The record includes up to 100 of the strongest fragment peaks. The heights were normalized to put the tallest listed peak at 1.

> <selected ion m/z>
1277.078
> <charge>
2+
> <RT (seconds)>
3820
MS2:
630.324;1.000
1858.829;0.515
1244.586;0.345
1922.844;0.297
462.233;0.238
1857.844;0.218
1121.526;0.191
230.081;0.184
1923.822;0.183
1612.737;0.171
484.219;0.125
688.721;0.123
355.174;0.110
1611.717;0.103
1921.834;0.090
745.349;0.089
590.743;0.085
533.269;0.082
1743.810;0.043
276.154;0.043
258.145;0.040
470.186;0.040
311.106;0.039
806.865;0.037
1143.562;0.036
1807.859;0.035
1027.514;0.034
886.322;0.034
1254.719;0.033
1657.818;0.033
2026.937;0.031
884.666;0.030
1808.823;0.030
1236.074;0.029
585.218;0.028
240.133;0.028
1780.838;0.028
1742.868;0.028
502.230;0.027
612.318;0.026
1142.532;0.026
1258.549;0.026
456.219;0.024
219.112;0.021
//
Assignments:
276.154: y2
462.233: y3
533.269: y4
630.324: y5
745.349: y6
1808.823: b14
1923.822: b15
258.145: y2-H2O
612.318: y5-H2O
1121.526: y18-NH3++
355.174: PAW internal
484.219: PAWE internal
Interpretation: YMEQEDTWDRDLLLDPAWEK
Estimated probability: 90%
Modified residues: none
Elemental formula: C114H165N27O38S
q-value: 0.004
Neutral mass: 2552.141 Da
Order not shown by the fragments: Y1-L14, E19-K20

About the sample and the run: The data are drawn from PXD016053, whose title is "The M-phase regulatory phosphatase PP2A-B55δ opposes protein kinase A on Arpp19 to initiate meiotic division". The specimen is from Xenopus laevis. The protease used was trypsin. Recorded on Q Exactive Plus.